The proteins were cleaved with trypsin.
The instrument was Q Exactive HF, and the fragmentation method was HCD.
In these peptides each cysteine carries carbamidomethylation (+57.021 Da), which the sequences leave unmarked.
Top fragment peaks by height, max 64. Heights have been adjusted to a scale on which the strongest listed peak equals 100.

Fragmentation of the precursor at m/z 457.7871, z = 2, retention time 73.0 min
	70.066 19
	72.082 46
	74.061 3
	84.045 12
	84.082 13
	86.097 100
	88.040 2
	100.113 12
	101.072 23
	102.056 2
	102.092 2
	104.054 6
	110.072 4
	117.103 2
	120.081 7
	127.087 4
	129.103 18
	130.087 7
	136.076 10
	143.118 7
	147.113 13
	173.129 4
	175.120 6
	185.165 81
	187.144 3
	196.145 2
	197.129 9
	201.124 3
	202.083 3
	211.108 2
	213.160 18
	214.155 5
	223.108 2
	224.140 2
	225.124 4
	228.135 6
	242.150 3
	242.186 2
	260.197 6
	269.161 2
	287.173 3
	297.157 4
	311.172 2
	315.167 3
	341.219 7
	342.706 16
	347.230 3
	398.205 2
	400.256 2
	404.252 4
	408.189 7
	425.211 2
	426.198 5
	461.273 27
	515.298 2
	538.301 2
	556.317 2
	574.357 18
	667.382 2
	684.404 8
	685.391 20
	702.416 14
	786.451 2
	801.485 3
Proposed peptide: LVQLGGSLK (confidence 99%)
Mods: none
Elemental formula: C41H75N11O12
Mass error: -0.0 ppm
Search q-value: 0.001
Observed mass: 913.560 Da
Peptide ends: one end was not made by the enzyme
Order taken from the database: none
Matched peaks: 147.113 is y1 | 260.197 is y2 | 347.230 is y3 | 404.252 is y4 | 461.273 is y5 | 574.357 is y6 | 702.416 is y7 | 801.485 is y8 | 213.160 is b2 | 341.219 is b3 | 129.103 is y1-H2O | 130.087 is y1-NH3 | 242.186 is y2-H2O | 684.404 is y7-H2O | 685.391 is y7-NH3 | 342.706 is y7-H2O(2+) | 185.165 is a2 | 173.129 is internal-SL-CO | 201.124 is internal-SL | 202.083 is internal-GGS | 214.155 is internal-QL-CO | 228.135 is internal-VQ | 242.150 is internal-QL | 315.167 is internal-LGGS | 72.082 is immonium V | 84.045 is immonium Q-NH3 | 84.082 is immonium K-NH3 | 86.097 is immonium L/I | 101.072 is immonium Q